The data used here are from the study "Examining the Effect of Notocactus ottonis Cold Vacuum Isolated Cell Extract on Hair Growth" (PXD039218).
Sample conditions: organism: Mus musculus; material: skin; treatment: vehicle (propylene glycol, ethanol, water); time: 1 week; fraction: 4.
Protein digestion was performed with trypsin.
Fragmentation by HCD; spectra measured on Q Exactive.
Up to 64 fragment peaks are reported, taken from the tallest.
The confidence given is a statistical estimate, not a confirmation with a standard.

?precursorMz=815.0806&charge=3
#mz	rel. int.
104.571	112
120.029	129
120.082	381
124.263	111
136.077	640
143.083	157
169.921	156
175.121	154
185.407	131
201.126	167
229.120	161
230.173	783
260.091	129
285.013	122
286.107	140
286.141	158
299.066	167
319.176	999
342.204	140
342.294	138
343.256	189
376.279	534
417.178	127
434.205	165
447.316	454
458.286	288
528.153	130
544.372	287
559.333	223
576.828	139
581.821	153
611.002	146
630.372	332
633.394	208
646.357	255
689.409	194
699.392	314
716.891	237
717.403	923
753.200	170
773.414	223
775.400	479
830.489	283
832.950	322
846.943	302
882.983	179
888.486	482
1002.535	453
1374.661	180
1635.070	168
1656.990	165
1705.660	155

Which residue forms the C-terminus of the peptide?
That is arginine (R).

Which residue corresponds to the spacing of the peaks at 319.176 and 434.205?
gap=115.029; residue=aspartate (D); residue mass=115.027

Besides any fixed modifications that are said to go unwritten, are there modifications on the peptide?
Yes, namely a TMT 6/10/11-plex tag on the N-terminus.

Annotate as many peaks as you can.
175.121 -> y1 +R | 319.176 -> y3 +GS | 434.205 -> y4 +D | 646.357 -> y6 +VL | 775.400 -> y7 +E | 888.486 -> y8 +I | 343.256 -> b1 +(tmt)-I | 458.286 -> b2 +D | 559.333 -> b3 +T | 630.372 -> b4 +A | 717.403 -> b5 +S | 830.489 -> b6 +L | 1002.535 -> b8 +GD | 417.178 -> y4-NH3 | 699.392 -> b5-H2O | 1374.661 -> b12-H2O | 689.409 -> a5 | 201.126 -> int(SL) | 229.120 -> int(EV) | 260.091 -> int(GDS) | 286.141 -> int(LGD) | 342.204 -> int(IEV) | 136.077 -> imm Y | 230.173 -> intact tag

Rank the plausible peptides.
(tmt)-IDTASLGDSTDSYIEVLDGSR
Reliability: 0.99

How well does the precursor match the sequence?
Error in ppm: +9.6 (calculated m/z 815.0728).

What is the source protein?
Transcription elongation factor SPT6 (Supt6h, Q62383, Mus musculus), residues 1037 to 1057.